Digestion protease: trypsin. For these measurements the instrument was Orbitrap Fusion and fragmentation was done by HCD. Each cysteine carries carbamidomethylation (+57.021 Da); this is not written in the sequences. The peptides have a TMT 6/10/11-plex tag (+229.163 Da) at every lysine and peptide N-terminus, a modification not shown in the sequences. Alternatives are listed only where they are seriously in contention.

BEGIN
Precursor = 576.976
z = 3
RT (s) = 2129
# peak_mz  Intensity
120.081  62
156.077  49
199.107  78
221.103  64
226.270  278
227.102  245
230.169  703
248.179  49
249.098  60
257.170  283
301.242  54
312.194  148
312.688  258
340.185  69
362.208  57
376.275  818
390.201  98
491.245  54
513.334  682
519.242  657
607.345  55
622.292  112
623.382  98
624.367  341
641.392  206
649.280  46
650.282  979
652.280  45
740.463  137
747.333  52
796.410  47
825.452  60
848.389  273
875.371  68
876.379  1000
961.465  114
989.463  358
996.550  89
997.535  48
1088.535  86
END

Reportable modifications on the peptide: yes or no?
The answer is no.

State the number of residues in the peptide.
It contains 10 residues.

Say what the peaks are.
376.275 = y(1)+; 513.334 = y(2)+; 257.170 = y(2)++; 641.392 = y(3)+; 740.463 = y(4)+; 390.201 = b(1)+; 519.242 = b(2)+; 650.282 = b(3)+; 747.333 = b(4)+; 876.379 = b(5)+; 989.463 = b(6)+; 1088.535 = b(7)+; 623.382 = y(3)-H2O+; 624.367 = y(3)-NH3+; 312.688 = y(3)-NH3++; 362.208 = a(1)+; 491.245 = a(2)+; 622.292 = a(3)+; 848.389 = a(5)+; 961.465 = a(6)+; 199.107 = int. PE-CO; 227.102 = int. PE; 340.185 = int. PEL; 230.169 = intact tag

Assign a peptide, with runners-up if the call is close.
CEMPELVQHK
Confidence in the match: 0.99

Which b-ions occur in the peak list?
b1, b2, b3, b4, b5, b6 and b7.

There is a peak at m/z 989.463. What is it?
The ion b(6)+ accounts for m/z 989.463: the first 6 residues (CEMPEL), charge 1+.